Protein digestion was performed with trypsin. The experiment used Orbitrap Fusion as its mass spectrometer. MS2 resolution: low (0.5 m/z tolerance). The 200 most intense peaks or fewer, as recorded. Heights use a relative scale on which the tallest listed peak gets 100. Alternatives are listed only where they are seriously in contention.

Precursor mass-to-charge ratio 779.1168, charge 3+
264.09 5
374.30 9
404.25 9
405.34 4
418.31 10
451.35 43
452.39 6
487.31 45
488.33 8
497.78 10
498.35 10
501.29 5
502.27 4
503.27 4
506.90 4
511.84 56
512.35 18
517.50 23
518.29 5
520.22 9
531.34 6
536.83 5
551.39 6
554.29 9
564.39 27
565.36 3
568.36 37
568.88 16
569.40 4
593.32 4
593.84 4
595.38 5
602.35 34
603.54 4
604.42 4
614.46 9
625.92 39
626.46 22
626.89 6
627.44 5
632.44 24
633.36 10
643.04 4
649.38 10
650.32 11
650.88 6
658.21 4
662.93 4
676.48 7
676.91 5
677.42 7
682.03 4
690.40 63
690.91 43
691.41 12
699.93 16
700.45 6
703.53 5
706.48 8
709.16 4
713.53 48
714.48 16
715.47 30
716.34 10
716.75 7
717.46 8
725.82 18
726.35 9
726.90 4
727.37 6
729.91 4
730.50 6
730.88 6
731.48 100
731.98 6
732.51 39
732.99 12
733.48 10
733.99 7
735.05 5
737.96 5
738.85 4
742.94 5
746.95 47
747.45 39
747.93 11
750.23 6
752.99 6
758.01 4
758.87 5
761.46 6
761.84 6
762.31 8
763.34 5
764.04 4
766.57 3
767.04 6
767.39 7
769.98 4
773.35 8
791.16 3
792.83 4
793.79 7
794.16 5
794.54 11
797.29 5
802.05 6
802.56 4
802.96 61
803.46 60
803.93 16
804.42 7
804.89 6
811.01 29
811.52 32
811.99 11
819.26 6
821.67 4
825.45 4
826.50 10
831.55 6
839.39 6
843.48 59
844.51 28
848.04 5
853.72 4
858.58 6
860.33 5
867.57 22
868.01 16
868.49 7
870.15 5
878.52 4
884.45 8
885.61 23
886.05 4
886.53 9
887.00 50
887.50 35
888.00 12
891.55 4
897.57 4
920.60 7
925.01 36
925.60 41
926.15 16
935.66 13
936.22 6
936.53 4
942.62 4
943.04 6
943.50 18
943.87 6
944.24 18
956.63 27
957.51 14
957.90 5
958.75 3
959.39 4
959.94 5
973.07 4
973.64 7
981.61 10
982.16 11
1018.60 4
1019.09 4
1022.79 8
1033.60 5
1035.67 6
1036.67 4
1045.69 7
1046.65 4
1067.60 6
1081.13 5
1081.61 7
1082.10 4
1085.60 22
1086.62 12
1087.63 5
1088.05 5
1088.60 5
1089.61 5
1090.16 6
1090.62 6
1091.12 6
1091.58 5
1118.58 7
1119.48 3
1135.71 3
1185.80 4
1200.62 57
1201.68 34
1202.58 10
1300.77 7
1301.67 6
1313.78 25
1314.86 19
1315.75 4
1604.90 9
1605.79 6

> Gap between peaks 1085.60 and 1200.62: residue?
Spacing 115.02 -> aspartate (D), residue mass 115.03.

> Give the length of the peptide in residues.
Length: 18 residues.

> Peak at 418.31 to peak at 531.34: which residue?
The gap comes to 113.03. The residue that fits is leucine or isoleucine (L/I), residue mass 113.08.

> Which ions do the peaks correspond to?
374.30: y3 +QAR, 487.31: y4 +I, 602.35: y5 +D, 715.47: y6 +L, 843.48: y7 +Q, 956.63: y8 +I, 1085.60: y9 +E, 1200.62: y10 +D, 1313.78: y11 +L, 725.82: y12^2+ +H, 1604.90: y14 +PG, 802.96: y14^2+, 418.31: b1 +(+304.21)-I, 531.34: b2 +L, 632.44: b3 +T, 731.48: b4 +V, 885.61: b6 +PG, 511.84: b7^2+ +H, 1135.71: b8 +L, 568.36: b8^2+, 625.92: b9^2+ +D, 690.40: b10^2+ +E, 746.95: b11^2+ +I, 811.01: b12^2+ +Q, 868.01: b13^2+ +L, 925.01: b14^2+ +D, 981.61: b15^2+ +I, 825.45: y7-H2O, 826.50: y7-NH3, 614.46: b3-H2O, 713.53: b4-H2O, 604.42: a3, 773.35: prec-H2O^3+, 488.33: y4 M+1, 603.54: y5 M+1, 633.36: b3 M+1, 714.48: b4-H2O M+1, 716.34: y6 M+1, 844.51: y7 M+1, 957.51: y8 M+1, 1086.62: y9 M+1, 1201.68: y10 M+1, 1314.86: y11 M+1, 1605.79: y14 M+1

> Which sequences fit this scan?
#1 (+304.21)-ILTVPGHLDEIQLDIQAR (prob. 0.99)

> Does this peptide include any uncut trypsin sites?
No.

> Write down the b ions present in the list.
b1, b2, b3, b4, b6, b7, b8, b9, b10, b11, b12, b13, b14 and b15.